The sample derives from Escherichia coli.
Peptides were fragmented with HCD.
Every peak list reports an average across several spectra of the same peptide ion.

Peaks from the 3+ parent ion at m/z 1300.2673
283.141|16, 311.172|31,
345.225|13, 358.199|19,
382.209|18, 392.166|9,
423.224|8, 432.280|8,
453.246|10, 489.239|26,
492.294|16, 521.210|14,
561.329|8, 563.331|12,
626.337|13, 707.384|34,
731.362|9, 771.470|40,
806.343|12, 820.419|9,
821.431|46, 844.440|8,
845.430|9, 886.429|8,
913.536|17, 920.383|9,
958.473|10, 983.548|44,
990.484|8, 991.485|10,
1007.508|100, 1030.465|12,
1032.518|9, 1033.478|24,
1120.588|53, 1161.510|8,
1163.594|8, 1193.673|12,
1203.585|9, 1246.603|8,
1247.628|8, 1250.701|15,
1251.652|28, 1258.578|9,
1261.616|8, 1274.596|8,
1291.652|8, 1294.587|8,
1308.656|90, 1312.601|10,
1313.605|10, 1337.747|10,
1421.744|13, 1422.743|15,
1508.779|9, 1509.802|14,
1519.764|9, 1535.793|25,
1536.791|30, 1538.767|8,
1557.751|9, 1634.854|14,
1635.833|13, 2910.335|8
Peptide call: LMPNVAAFNSDNPAN[Deamidated]PYMEGEVN[Deamidated]LGMIWNGSAFVAR
Probability: 0.30
Also possible: LMPNVAAFN[Deamidated]SDNPANPYMEGEVN[Deamidated]LGMIWNGSAFVAR 0.20; LMPNVAAFNSDN[Deamidated]PANPYMEGEVN[Deamidated]LGMIWNGSAFVAR 0.15; LMPNVAAFN[Deamidated]SDNPAN[Deamidated]PYMEGEVNLGMIWNGSAFVAR 0.10; something else 0.25
Assignments (top candidate):
m/z 345.225: y3 +VAR
m/z 492.294: y4 +F
m/z 563.331: y5 +A
m/z 707.384: y7 +GS
m/z 821.431: y8 +N
m/z 1007.508: y9 +W
m/z 1120.588: y10 +I
m/z 1251.652: y11 +M
m/z 1308.656: y12 +G
m/z 1421.744: y13 +L
m/z 1536.791: y14 +N[Deamidated]
m/z 1635.833: y15 +V
m/z 626.337: b6
m/z 844.440: b8 +AF
m/z 958.473: b9 +N
m/z 1274.596: b12 +SDN
m/z 990.484: y9-NH3
m/z 1519.764: y14-NH3
m/z 1246.603: a12
m/z 1294.587: precursor-NH3 3+
m/z 283.141: internal-NPA
m/z 311.172: internal-PNV
m/z 382.209: internal-PNVA
m/z 392.166: internal-PYM
m/z 453.246: internal-PNVAA
m/z 521.210: internal-PYME
m/z 1422.743: y13 isotope